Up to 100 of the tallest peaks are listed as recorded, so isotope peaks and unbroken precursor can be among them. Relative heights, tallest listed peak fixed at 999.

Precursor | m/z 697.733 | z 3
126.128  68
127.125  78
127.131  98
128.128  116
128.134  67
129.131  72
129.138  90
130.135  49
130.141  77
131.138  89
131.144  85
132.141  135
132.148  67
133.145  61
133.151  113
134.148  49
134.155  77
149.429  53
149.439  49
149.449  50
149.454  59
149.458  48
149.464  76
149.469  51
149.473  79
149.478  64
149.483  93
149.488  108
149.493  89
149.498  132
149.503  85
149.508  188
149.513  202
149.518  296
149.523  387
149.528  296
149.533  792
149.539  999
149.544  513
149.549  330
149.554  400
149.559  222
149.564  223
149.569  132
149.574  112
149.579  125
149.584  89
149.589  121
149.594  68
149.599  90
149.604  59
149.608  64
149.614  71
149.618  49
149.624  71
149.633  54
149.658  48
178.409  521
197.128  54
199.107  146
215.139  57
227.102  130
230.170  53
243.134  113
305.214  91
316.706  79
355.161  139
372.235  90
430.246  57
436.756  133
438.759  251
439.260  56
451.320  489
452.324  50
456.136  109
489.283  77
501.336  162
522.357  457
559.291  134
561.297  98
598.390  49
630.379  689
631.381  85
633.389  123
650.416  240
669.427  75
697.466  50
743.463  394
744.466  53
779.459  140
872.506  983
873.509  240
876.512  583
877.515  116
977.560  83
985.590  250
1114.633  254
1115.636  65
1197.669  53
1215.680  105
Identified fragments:
m/z 126.128: reporter
m/z 127.125: reporter
m/z 127.131: reporter
m/z 128.128: reporter
m/z 128.134: reporter
m/z 129.131: reporter
m/z 129.138: reporter
m/z 130.135: reporter
m/z 130.141: reporter
m/z 131.138: reporter
m/z 131.144: reporter
m/z 132.141: reporter
m/z 132.148: reporter
m/z 133.145: reporter
m/z 133.151: reporter
m/z 134.148: reporter
m/z 134.155: reporter
m/z 305.214: tag ion
m/z 355.161: internal PEQ
m/z 430.246: y5-NH3^2
m/z 438.759: y5^2
m/z 439.260: y5^2 M+1
m/z 451.320: y1
m/z 452.324: y1 M+1
m/z 489.283: y6^2
m/z 501.336: b2
m/z 522.357: y2
m/z 630.379: b3
m/z 631.381: b3 M+1
m/z 633.389: y3-NH3
m/z 650.416: y3
m/z 743.463: b4
m/z 744.466: b4 M+1
m/z 779.459: y4
m/z 872.506: b5
m/z 873.509: b5 M+1
m/z 876.512: y5
m/z 877.515: y5 M+1
m/z 977.560: y6
m/z 985.590: b6
m/z 1114.633: b7
m/z 1115.636: b7 M+1
m/z 1197.669: b8-H2O
m/z 1215.680: b8
Ranked matches:
1. [TMTpro]-PVEIEIETPEQAK[TMTpro] - near certain, 99%
Backbone bonds with an ion: 11 of 12
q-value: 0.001
Source protein: DNA repair protein complementing XP-C cells (XPC, Q01831)
Position in protein: 162-174
Precursor neutral mass: 2090.177 Da
Residues the ladder does not order: P1-V2

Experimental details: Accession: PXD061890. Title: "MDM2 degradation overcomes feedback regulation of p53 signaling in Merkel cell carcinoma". Species: Homo sapiens. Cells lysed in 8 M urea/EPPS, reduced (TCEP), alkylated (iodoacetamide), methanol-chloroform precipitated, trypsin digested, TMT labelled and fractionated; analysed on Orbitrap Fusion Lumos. Cleavage enzyme: trypsin. Acquisition: HCD on Orbitrap Fusion Lumos.